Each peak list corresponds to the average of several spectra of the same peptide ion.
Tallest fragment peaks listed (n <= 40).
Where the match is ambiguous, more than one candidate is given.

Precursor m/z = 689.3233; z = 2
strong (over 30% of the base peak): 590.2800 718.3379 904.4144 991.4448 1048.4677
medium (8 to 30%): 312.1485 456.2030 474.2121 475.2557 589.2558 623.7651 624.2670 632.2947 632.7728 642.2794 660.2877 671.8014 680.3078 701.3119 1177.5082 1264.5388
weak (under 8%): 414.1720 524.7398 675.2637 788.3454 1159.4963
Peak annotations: {"y4+": 475.2557, "y5+": 590.2800, "y6+": 718.3379, "y7+": 904.4144, "y8+": 991.4448, "y9+": 1048.4677, "y9++": 524.7398, "y10+": 1177.5082, "y10++": 589.2558, "y11+": 1264.5388, "y11++": 632.7728, "b5+": 474.2121, "b6+": 660.2877, "b7+": 788.3454, "y6-NH3+": 701.3119, "y10-H2O+": 1159.4963, "y11-H2O++": 623.7651, "b3-H2O+": 312.1485, "b5-H2O+": 456.2030, "b6-H2O+": 642.2794, "a6+": 632.2947, "parent-H2O++": 680.3078, "y11-H2O++ isotope": 624.2670}
Best hit: LSEGSWQDSNVR
Confidence in the match: 99%
Modified residues: none; Monoisotopic mass: 1376.6321 Da; Share of listed intensity explained: 96%

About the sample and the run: Origin (species): Zea mays. Fragmentation was carried out by CID.